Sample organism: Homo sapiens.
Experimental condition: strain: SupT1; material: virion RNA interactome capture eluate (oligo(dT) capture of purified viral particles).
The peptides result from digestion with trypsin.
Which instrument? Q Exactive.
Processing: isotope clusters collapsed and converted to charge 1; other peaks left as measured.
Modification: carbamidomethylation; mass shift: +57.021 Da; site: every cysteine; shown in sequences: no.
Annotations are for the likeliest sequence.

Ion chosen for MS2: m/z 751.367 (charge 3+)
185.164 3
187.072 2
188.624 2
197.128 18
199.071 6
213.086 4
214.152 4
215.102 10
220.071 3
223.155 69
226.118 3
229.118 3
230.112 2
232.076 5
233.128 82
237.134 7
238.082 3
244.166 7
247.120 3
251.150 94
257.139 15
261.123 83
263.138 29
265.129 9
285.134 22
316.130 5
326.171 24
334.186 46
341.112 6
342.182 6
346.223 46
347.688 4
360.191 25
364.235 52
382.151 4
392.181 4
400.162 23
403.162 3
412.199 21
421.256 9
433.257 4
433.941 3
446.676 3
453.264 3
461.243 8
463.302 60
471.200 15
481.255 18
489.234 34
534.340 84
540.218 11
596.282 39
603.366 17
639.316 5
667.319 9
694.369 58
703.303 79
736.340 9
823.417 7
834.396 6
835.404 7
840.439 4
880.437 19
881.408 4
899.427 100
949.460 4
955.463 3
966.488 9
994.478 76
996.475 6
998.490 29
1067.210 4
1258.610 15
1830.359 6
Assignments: {"703.303": "y6", "899.427": "y8 +PV", "998.490": "y9 +V", "1258.610": "y11 +PY", "251.150": "b2 +HI", "364.235": "b3 +I", "463.302": "b4 +V", "534.340": "b5 +A", "694.369": "b6 +C", "347.688": "b6++", "823.417": "b7 +E", "880.437": "b8 +G", "994.478": "b9 +N", "215.102": "y2-H2O", "881.408": "y8-H2O", "346.223": "b3-H2O", "489.234": "b9-NH3++", "835.404": "b15-NH3++", "223.155": "a2", "966.488": "a9", "187.072": "int EG", "197.128": "int VP", "232.076": "int AC", "233.128": "int PY-CO", "237.134": "int VH", "257.139": "int HF-CO", "261.123": "int PY", "263.138": "int YV", "285.134": "int HF", "334.186": "int PVH", "360.191": "int PYV", "400.162": "int HFD", "433.257": "int VPVH", "471.200": "int HFDA", "481.255": "int PVHF", "596.282": "int PVHFD", "667.319": "int PVHFDA"}
Hits:
#1 HIIVACEGNPYVPVHFDAS[Formyl]V	fairly high, 85%
#2 anything else	very low, 15%
Modified residues: formylation on S19
Molecular formula: C102H150N26O30S
Calculated mass: 2251.0732 Da
Matched intensity: 85%
Cleavages seen: 11 of 19
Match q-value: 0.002